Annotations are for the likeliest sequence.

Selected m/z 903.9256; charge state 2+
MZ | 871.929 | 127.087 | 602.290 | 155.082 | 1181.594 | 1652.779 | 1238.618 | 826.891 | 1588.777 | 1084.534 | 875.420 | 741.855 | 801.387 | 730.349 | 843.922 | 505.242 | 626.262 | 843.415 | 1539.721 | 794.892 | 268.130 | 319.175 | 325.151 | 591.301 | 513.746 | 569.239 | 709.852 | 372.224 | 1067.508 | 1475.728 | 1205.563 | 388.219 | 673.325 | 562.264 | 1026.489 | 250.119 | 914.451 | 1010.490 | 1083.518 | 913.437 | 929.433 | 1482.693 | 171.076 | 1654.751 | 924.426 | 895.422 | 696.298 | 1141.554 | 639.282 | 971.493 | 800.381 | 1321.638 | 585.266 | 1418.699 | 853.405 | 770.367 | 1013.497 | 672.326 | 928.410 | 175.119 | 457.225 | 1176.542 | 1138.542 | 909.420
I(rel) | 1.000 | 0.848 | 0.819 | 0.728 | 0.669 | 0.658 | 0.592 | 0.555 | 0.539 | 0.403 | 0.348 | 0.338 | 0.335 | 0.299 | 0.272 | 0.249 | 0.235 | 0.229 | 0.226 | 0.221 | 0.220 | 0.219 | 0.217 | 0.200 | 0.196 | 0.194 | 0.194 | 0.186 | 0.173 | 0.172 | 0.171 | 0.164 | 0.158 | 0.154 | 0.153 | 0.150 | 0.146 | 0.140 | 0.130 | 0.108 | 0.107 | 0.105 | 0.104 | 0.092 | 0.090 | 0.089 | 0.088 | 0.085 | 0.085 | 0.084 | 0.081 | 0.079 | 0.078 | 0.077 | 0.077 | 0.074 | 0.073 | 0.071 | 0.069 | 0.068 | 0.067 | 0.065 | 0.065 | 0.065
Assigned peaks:
- a2, 127.087
- b2, 155.082
- int. P(ox)G, 171.076
- y1, 175.119
- b3-H2O, 250.119
- b3, 268.130
- y3, 319.175
- b4, 325.151
- y5, 505.242
- b7-CH4SO, 562.264
- b6, 569.239
- y6-NH3, 585.266
- y13++, 591.301
- y6, 602.290
- b7, 626.262
- y7, 673.325
- y16-CH4SO++, 709.852
- y8, 730.349
- y16++, 741.855
- y17++, 770.367
- y18-CH4SO++, 794.892
- y9, 801.387
- y18++, 826.891
- y19-CH4SO++, 843.415
- y19-CH4SO++ iso1, 843.922
- precursor-CH4SO++, 871.929
- y19++, 875.420
- precursor-NH3++, 895.422
- y11, 971.493
- y12-NH3, 1067.508
- y12, 1084.534
- y13, 1181.594
- b14, 1205.563
- y14, 1238.618
- y16-CH4SO, 1418.699
- y17-CH4SO, 1475.728
- y16, 1482.693
- y17, 1539.721
- y18-CH4SO, 1588.777
- y18, 1652.779
Possible peptides:
1. GPP(ox)GPM(ox)GPP(ox)GLAGAPGESGR, low, 60%
2. GPP(ox)GP(ox)MGPP(ox)GLAGAPGESGR, very low, 30%

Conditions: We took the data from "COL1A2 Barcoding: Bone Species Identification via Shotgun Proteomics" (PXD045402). The study develops a collagen (COL1A2) protein barcoding method that identifies the species of fragmentary bones by shotgun proteomics and sequence database searches. Bone samples from 30 vertebrate species, from mammals to fish, were analysed. Experimental condition: material: bone; organism: Xiphias gladius (swordfish); extract: EDTA-decalcified, heat-gelatinized collagen, trypsin digest. The proteins were cleaved with trypsin. Acquisition: HCD on Q Exactive.